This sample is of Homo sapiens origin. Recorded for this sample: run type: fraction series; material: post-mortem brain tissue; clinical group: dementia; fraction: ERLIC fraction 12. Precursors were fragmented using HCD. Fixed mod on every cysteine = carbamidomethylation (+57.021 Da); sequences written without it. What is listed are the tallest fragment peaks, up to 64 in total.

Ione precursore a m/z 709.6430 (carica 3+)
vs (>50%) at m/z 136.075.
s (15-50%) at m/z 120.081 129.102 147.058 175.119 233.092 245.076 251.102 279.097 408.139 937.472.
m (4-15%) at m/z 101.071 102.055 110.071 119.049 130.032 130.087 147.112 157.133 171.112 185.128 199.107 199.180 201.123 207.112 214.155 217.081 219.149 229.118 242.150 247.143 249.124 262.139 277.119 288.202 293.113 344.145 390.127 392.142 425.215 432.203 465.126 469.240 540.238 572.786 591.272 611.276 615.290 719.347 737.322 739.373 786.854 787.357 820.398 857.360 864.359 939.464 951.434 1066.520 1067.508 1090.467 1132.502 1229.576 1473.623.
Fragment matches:
y1 +R 175.119
y3 +SY 425.215
y4 +D 540.238
y5 +A 611.276
y6 +K 739.373
y8 +PT 937.472
y8^2 469.240
y9 +E 1066.520
y10 +Y 1229.576
y10^2 615.290
y12^2 +ED 737.322
y13^2 +V 786.854
b2 +YD 279.097
b3 +E 408.139
b3-18 390.127
a2 251.102
int(PT-28) 171.112
int(PT) 199.107
int(VE-28) 201.123
int(DE-28) 217.081
int(FV-28) 219.149
int(VE) 229.118
int(DE) 245.076
int(FV) 247.143
int(EF-28) 249.124
int(EF) 277.119
int(YE) 293.113
int(VED) 344.145
int(DEF) 392.142
immonium E 102.055
immonium F 120.081
immonium Y 136.075
y13^2+i 787.357
Candidate peptides: {"YDEFVEDYEPTKADSYR": "confident"}
Elemental formula: C95H131N21O35
Share of listed intensity explained: 64%
Neutral mass: 2125.907 Da
Stretches of unproven order: Y1-D2, E6-D7, P10-T11, S15-Y16